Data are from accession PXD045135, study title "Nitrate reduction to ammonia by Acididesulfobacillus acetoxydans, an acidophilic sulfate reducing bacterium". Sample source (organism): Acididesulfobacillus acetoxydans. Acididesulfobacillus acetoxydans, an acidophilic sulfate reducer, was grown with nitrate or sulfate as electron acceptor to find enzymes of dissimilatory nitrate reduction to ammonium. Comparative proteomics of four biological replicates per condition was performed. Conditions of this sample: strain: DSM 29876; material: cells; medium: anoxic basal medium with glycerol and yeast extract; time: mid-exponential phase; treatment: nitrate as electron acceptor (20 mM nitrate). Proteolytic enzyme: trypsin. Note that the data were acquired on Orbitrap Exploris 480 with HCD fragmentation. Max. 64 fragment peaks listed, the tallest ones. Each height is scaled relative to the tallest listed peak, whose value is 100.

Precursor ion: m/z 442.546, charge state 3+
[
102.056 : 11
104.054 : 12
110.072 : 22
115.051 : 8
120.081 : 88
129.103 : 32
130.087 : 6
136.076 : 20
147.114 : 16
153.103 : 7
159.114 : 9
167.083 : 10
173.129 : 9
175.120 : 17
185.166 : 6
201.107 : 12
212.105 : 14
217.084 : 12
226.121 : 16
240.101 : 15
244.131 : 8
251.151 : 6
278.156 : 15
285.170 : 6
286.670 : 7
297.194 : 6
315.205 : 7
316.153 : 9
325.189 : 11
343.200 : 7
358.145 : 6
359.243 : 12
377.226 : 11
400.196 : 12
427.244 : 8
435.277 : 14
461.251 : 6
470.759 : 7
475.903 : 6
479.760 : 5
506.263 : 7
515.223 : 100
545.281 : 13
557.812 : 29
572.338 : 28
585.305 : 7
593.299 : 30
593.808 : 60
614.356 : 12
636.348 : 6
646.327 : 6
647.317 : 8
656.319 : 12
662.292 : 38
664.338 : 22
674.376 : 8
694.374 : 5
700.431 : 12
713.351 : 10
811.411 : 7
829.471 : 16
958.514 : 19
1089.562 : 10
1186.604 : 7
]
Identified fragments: y1 +K at 147.11 | y2 +M at 278.16 | y3 +V at 377.23 | y4 +E at 506.26 | y5 +S at 593.30 | y6 +A at 664.34 | y7 +F at 811.41 | b2 +RQ at 285.17 | b3 +D at 400.20 | b4 +D at 515.22 | b5 +F at 662.29 | y1-H2O at 129.10 | y1-NH3 at 130.09 | y6-H2O at 646.33 | y6-NH3 at 647.32 | internal-SEV at 316.15 | E immonium at 102.06 | M immonium at 104.05 | F immonium at 120.08
Possible sequences:
- RQDDFASEVMK [99%]
Modifications: none
Elemental formula: C55H88N16O20S
Calculated mass: 1324.6082 Da
From protein: Elongation factor Ts (tsf, A0A8S0WQD7)
Precursor neutral mass: 1324.616 Da
Order taken from the database: R1-Q2